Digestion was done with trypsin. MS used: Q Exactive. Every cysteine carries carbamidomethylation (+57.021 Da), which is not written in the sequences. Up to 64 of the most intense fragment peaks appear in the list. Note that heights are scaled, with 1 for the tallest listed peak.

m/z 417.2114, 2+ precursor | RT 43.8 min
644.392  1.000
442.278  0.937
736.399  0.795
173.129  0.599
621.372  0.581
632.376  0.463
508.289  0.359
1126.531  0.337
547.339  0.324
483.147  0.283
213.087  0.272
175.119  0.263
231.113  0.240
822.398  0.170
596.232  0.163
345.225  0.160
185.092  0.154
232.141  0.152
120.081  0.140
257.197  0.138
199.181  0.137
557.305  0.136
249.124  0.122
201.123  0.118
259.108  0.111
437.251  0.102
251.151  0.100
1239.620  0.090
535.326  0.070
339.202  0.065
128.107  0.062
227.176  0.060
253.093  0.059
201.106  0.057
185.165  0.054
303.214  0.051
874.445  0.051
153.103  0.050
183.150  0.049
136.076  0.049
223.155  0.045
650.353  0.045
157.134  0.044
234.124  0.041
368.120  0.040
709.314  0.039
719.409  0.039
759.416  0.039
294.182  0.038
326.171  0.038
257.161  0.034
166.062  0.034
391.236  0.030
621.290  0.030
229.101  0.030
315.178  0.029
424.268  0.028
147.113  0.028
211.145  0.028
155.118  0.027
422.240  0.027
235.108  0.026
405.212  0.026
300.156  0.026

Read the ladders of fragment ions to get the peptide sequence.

The 2+ precursor at m/z 417.2114 corresponds to a neutral mass of 832.408 Da.

For the y series, read from the C-terminus and start from water plus a proton (19.018):
y1 175.119: +156.101 = R
y2 232.141: +57.022 = G
y3 345.225: +113.084 = L/I
y4 442.278: +97.053 = P
y5 557.305: +115.027 = D
The last y ion falls 276.11 short of MH+, which corresponds to possibly E + F (order not shown)

Result: (276.11 Da)DPLGR, incomplete where a mass is shown. I and L are not distinguished.

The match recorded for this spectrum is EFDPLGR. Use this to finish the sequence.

EF weighs 276.111, for the gap of 276.11.
Calculated mass 832.408 Da; observed 832.408 Da.

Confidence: 99%
Annotated peaks:
120.081 F immonium
175.119 y1
232.141 y2
249.124 a2
259.108 b2-H2O
326.171 internal-DPL
345.225 y3
424.268 y4-H2O
442.278 y4
557.305 y5
Likely interfering peptide: TVLILHDDDPMLKR, charge 4, m/z 417.23; its peaks: b2 201.123, y2 303.214, y4 547.339, y5 644.392, y6 759.416, y7 874.445, y9 1126.531, y10 1239.620